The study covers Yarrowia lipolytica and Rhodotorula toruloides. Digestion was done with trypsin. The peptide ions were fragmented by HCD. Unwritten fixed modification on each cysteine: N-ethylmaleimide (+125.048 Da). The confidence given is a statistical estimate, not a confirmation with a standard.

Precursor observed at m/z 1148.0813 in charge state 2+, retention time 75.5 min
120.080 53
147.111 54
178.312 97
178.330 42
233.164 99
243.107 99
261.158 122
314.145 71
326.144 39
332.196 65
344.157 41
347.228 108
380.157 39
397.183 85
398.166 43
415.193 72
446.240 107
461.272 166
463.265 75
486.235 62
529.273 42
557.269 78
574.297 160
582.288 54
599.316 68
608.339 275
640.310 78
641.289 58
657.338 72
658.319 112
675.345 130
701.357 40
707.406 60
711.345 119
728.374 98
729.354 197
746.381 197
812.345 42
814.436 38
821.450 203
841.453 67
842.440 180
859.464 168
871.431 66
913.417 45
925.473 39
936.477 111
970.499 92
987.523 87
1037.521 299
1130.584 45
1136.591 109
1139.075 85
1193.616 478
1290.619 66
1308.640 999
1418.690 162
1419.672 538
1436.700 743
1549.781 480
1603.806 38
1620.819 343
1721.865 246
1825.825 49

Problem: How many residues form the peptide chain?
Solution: Its length is 21 residues.

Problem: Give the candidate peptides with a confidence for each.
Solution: FLANQTAIQN(deam)GVTDNVFNSIK (prob. 99%)

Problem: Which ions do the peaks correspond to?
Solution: 120.080 (imm. F), 147.111 (y1), 233.164 (a2), 243.107 (NQ internal), 261.158 (b2), 314.145 (ANQ internal), 326.144 (NQT-H2O internal), 332.196 (b3), 344.157 (NQT internal), 347.228 (y3), 415.193 (ANQT internal), 446.240 (b4), 461.272 (y4), 557.269 (b5-NH3), 574.297 (b5), 608.339 (y5), 657.338 (b6-H2O), 658.319 (b6-NH3), 675.345 (b6), 707.406 (y6), 728.374 (b7-H2O), 729.354 (b7-NH3), 746.381 (b7), 821.450 (y7), 841.453 (b8-H2O), 842.440 (b8-NH3), 859.464 (b8), 925.473 (y17^2), 936.477 (y8), 970.499 (b9-NH3), 987.523 (b9), 1037.521 (y9), 1136.591 (y10), 1139.075 (parent-H2O^2), 1193.616 (y11), 1290.619 (y12-H2O), 1308.640 (y12), 1418.690 (y13-H2O), 1419.672 (y13-NH3), 1436.700 (y13), 1549.781 (y14), 1603.806 (y15-NH3), 1620.819 (y15), 1721.865 (y16)

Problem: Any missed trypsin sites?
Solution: There are none.

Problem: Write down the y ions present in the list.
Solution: y1, y3, y4, y5, y6, y7, y8, y9, y10, y11, y12, y13, y14, y15, y16 and y17.

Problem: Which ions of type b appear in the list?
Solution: b2, b3, b4, b5, b6, b7, b8 and b9.

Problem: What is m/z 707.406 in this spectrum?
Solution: Assignment for m/z 707.406: y6, i.e. the last 6 residues (VFNSIK), charge 1+.